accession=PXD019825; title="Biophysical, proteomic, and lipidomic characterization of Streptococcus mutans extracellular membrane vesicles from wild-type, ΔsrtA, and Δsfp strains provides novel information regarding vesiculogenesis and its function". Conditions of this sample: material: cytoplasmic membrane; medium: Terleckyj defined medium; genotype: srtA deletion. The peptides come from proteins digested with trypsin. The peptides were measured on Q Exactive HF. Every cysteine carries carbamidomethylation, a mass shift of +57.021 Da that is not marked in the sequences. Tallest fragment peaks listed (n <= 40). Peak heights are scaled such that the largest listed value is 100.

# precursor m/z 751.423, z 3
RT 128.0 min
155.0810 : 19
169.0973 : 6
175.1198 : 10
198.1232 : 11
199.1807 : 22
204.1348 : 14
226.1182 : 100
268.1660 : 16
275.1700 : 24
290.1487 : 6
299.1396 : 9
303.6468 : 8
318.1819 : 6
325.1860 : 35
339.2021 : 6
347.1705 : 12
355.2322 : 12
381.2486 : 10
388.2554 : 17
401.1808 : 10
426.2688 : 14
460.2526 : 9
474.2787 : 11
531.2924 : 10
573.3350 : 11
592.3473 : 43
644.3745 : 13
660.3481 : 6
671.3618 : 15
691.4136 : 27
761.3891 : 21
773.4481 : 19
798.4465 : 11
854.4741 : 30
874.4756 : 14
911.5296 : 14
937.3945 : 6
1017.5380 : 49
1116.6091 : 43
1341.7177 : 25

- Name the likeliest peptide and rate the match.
  #1 LIQAFAPGIPQVYYVGFLAGK: 99%

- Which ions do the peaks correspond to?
  int. PQ	226.1182
y9	1017.5380
y10	1116.6091
y6	592.3473
int. PQV	325.1860
y8	854.4741
y7	691.4136
y12	1341.7177
y3	275.1700
a2	199.1807
int. PG	155.0810
y4	388.2554
y5 2+	268.1660
y12 2+	671.3618
b4	426.2688
y2	204.1348
b9	911.5296
b6	644.3745
int. QAF	347.1705
b3	355.2322
b5	573.3350
b8	798.4465
int. PQ-CO	198.1232
int. IQAF	460.2526
int. GFL	318.1819
int. AP	169.0973
int. AFA	290.1487
int. IPQ	339.2021